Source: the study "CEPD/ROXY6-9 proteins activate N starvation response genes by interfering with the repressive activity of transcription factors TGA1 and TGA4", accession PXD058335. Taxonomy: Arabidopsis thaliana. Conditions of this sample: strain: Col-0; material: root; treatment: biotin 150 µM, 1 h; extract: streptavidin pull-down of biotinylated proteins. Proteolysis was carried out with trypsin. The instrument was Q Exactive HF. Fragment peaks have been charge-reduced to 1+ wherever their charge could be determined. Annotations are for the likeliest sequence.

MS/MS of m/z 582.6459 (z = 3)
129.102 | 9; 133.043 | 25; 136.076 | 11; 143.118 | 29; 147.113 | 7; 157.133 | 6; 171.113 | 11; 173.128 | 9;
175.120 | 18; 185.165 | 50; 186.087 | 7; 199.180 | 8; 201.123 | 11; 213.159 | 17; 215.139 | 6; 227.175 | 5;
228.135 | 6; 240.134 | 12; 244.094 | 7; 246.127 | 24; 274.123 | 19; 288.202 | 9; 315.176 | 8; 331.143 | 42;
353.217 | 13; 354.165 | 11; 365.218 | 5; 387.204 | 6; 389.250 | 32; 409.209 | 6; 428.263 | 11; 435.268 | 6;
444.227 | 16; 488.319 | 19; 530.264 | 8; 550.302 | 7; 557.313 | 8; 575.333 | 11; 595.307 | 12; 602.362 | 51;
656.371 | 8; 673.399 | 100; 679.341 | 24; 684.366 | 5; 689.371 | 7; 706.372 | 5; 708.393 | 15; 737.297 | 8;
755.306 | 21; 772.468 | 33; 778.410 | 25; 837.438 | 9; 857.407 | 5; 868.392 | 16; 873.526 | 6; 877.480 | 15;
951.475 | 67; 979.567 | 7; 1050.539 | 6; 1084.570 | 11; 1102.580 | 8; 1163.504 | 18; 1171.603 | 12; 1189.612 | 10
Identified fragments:
y1: 175.120
y2: 288.202
y3: 389.250
y4: 488.319
y5: 602.362
y6: 673.399
y7: 772.468
y11: 1102.580
y12: 1189.612
y12^2+: 595.307
y14^2+: 708.393
b2: 171.113
b3: 331.143
b4: 444.227
b5: 557.313
y6-NH3: 656.371
y11-H2O: 1084.570
y12-H2O: 1171.603
a2: 143.118
internal-LS-CO: 173.128
internal-AN: 186.087
internal-IL-CO: 199.180
internal-LS: 201.123
internal-TL: 215.139
internal-IL: 227.175
internal-IC(cam)-CO: 246.127
internal-IC(cam): 274.123
internal-IC(cam)I: 387.204
immonium C(cam): 133.043
Proposed sequence: GIC(cam)ILSGN(deam)GTVANVTLR
Match probability: 95%
Mods: carbamidomethylation on C3 and deamidation on N8
Calculated mass: 1744.9142 Da
Error: +1.0 ppm
Intensity explained: 55%
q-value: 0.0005
Order not fixed by the main ion series: G1-I2, G7-T10